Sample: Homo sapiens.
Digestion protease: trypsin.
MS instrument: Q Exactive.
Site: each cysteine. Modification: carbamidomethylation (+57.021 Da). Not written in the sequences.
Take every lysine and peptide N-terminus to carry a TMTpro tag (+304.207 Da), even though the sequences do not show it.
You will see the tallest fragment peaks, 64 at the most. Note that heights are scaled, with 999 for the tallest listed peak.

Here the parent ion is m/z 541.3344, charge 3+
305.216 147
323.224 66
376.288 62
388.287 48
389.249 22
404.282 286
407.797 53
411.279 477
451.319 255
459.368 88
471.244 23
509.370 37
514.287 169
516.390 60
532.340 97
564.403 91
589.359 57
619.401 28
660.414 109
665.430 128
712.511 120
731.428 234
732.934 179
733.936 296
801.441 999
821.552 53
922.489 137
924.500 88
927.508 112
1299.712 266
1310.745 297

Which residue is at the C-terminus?
K = lysine.

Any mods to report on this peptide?
No, none to report.

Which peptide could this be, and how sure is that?
VQGPDTRIK - 99%

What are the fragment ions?
305.22 cleaved tag, 376.29 a1, 404.28 b1, 411.28 y4++, 451.32 y1, 532.34 b2, 564.40 y2, 589.36 b3, 801.44 b5, 821.55 y4

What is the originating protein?
Protein TANC1 (TANC1, Q9C0D5), residues 1694 to 1702.

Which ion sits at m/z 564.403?
That peak, m/z 564.403, is y2: the last 2 residues (IK), charge 1+.